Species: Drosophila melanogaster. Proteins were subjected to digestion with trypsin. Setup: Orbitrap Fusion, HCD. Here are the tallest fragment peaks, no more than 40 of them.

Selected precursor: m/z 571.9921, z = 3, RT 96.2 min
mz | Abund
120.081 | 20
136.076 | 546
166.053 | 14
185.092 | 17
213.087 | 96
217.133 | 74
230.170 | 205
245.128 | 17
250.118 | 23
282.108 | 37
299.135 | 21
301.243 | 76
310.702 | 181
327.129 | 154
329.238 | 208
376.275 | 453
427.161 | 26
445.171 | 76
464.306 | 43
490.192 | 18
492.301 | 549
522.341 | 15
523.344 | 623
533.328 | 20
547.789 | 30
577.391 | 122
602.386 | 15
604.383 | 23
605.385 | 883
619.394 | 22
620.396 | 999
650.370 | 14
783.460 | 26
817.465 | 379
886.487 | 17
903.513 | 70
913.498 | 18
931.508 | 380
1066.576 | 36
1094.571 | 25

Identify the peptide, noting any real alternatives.
[TMT6plex]-VYLPDNYPFK[TMT6plex]
Reliability: 99%

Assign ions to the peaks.
120.081 immonium F
136.076 immonium Y
185.092 int(PD-28)
213.087 int(PD)
217.133 int(PF-28)
230.170 tag ion
245.128 int(PF)
301.243 a1
310.702 y3^2
327.129 int(PDN)
329.238 b1
376.275 y1
464.306 a2
490.192 int(PDNY)
492.301 b2
523.344 y2
577.391 a3
602.386 y3-18
605.385 b3
620.396 y3
783.460 y4
817.465 b5
903.513 a6
913.498 b6-18
931.508 b6
1066.576 a7
1094.571 b7

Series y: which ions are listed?
y1, y2, y3 and y4.

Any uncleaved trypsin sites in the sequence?
There are none.